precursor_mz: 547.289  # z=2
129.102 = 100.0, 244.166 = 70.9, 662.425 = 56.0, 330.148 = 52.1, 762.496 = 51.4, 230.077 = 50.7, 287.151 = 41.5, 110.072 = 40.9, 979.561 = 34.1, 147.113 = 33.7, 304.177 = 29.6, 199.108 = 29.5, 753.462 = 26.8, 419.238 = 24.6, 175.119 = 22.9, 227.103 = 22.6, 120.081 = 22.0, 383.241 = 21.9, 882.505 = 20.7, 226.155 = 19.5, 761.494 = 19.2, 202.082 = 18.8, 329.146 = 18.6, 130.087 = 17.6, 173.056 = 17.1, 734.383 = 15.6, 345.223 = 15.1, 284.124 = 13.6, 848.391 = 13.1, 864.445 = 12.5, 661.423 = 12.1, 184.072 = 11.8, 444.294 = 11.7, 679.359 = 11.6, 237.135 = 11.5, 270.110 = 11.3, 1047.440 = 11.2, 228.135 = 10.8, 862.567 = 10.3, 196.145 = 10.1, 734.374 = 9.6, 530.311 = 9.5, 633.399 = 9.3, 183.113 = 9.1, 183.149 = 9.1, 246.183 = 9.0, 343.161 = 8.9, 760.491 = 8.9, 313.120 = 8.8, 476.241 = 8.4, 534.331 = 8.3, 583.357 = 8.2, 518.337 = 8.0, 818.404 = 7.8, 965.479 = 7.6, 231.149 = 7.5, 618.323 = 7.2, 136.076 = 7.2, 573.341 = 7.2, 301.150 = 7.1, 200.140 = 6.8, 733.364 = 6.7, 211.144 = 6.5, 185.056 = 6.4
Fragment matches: 147.113 [y1]; 244.166 [y2]; 818.404 [y7]; 965.479 [y8]; 618.323 [b5]; 129.102 [y1-H2O]; 130.087 [y1-NH3]; 226.155 [y2-H2O]; 301.150 [b5-NH3 2+]; 120.081 [F immonium]
Ranking:
  KFNIDMTPK (high, 90%)
Modifications: none
Chemical formula: C49H80N12O14S
Calculated mass: 1092.5638 Da
Bonds covered: 5 of 8
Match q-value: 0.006
Residues the ladder does not order: N3-D5, M6-T7

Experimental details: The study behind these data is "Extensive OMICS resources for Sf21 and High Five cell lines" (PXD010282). The study covers Spodoptera frugiperda and Trichoplusia ni. Conditions of this sample: strain: Sf21; material: cells; extract: tryptic peptides, high pH reversed-phase prefractionated; method: MaxQuant Andromeda peak list, HCD FTMS. The peptides result from digestion with trypsin. These are deconvoluted peaks, so an ion of higher charge, the precursor included, can appear at its 1+ m/z.